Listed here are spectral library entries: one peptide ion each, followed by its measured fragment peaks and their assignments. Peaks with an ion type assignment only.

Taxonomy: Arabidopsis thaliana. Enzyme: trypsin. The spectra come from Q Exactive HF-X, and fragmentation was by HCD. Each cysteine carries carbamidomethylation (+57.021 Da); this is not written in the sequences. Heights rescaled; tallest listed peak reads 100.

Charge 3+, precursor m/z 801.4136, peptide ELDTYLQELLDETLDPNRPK
101.071 = 7% = Imm-Q
102.055 = 8% = a1
136.075 = 28% = Imm-Y
189.087 = 8% = int(DT-CO)
199.071 = 8% = int(DT-H2O)
215.139 = 53% = a2
217.081 = 12% = int(DT)
225.123 = 25% = b2-H2O
229.117 = 7% = int(LD)
237.123 = 8% = int(TY-CO)
242.150 = 12% = int(LQ)
243.133 = 10% = b2
244.165 = 7% = y2
258.108 = 10% = int(QE)
265.118 = 5% = int(TY)
340.149 = 11% = b3-H2O
362.133 = 10% = int(DTY-H2O)
368.203 = 7% = int(PNR)
371.192 = 20% = int(LQE)
380.145 = 7% = int(DTY)
441.197 = 23% = b4-H2O
484.276 = 7% = int(LQEL)
611.361 = 100% = y5
726.388 = 14% = y6
770.406 = 6% = y13(2+)
825.921 = 8% = y14-NH3(2+)
834.433 = 6% = y14(2+)
839.472 = 9% = y7
890.976 = 8% = y15(2+)
940.522 = 10% = y8
1069.562 = 12% = y9
1184.588 = 17% = y10
1297.670 = 12% = y11
Estimated probability: 90%

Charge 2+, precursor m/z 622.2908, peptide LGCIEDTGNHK
102.055 = 22% = Imm-E
110.072 = 44% = Imm-H
129.102 = 26% = y1-H2O
133.043 = 100% = Imm-C(cam)
147.113 = 15% = y1
171.113 = 18% = b2
284.171 = 23% = y2
303.148 = 20% = a3
331.143 = 79% = b3
556.284 = 36% = y5
671.311 = 31% = y6
782.343 = 20% = y7-H2O
800.354 = 56% = y7
913.438 = 29% = y8
Estimated probability: 99%

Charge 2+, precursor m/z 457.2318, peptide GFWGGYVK
120.081 = 100% = Imm-F
129.102 = 62% = y1-H2O
130.086 = 32% = y1-NH3
136.076 = 53% = Imm-Y
147.113 = 46% = y1
159.091 = 64% = Imm-W
177.102 = 73% = a2
246.180 = 26% = y2
278.113 = 18% = int(GGY)
301.129 = 11% = int(WGG)
346.673 = 15% = y6-NH3(2+)
523.286 = 32% = y5
709.368 = 28% = y6
Estimated probability: 95%

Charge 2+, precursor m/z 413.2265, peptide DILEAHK
102.055 = 8% = Imm-E
110.072 = 19% = Imm-H
129.103 = 4% = y1-H2O
147.113 = 4% = y1
181.108 = 3% = int(AH-CO)
201.123 = 100% = a2
209.103 = 9% = int(AH)
229.118 = 11% = b2
266.161 = 8% = y2-H2O
284.171 = 12% = y2
338.146 = 4% = int(EAH)
355.208 = 11% = y3
451.231 = 7% = int(LEAH)
466.242 = 4% = y4-H2O
484.252 = 10% = y4
579.324 = 3% = y5-H2O
597.336 = 27% = y5
Estimated probability: 95%

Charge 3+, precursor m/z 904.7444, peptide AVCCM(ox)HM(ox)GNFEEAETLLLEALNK
102.055 = 29% = Imm-E
110.072 = 31% = Imm-H
120.081 = 63% = Imm-F
129.103 = 47% = y1-H2O
133.043 = 52% = Imm-C(cam)
143.118 = 100% = a2
147.113 = 29% = y1
171.113 = 36% = b2
201.088 = 25% = int(EA)
215.139 = 24% = int(TL)
227.176 = 19% = int(LL)
244.130 = 18% = y2-NH3
261.156 = 67% = y2
331.143 = 20% = b3
374.241 = 32% = y3
427.256 = 23% = int(LLEA)
445.278 = 51% = y4
574.320 = 51% = y5
687.405 = 70% = y6
800.490 = 64% = y7
913.576 = 29% = y8
1014.625 = 34% = y9
Estimated probability: 99%